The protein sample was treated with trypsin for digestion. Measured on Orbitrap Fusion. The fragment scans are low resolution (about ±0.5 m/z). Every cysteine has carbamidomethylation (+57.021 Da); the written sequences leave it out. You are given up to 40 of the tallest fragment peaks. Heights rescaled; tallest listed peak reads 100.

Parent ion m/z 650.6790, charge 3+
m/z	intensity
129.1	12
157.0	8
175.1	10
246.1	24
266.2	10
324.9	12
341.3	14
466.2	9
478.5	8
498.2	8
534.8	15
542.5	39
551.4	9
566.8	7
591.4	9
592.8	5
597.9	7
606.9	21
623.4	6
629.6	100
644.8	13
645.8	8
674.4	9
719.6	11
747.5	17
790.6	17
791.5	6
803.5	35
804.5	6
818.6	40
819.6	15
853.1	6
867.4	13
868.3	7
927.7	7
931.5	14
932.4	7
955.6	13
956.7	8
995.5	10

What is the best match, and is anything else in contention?
ALRPLPVAHKEM(+15.99)SEEAR - high, 99%

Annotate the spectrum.
175.1 -> y1; 246.1 -> y2; 324.9 -> b6 2+; 341.3 -> b3; 478.5 -> b9 2+; 498.2 -> y8 2+; 542.5 -> b10 2+; 551.4 -> b5; 566.8 -> y9 2+; 591.4 -> y5; 597.9 -> b11-H2O 2+; 606.9 -> b11 2+; 644.8 -> precursor-H2O 3+; 719.6 -> a7; 747.5 -> b7; 818.6 -> b8; 819.6 -> b8 iso1; 853.1 -> b15 2+; 867.4 -> y7; 868.3 -> y7 iso1; 927.7 -> a9; 955.6 -> b9; 956.7 -> b9 iso1; 995.5 -> y8

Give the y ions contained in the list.
y1, y2, y5, y7, y8 and y9.

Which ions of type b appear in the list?
b3, b5, b6, b7, b8, b9, b10, b11 and b15.

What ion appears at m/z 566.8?
That's y9 2+ at m/z 566.8, in other words the last 9 residues (HKEMSEEAR), charge 2+.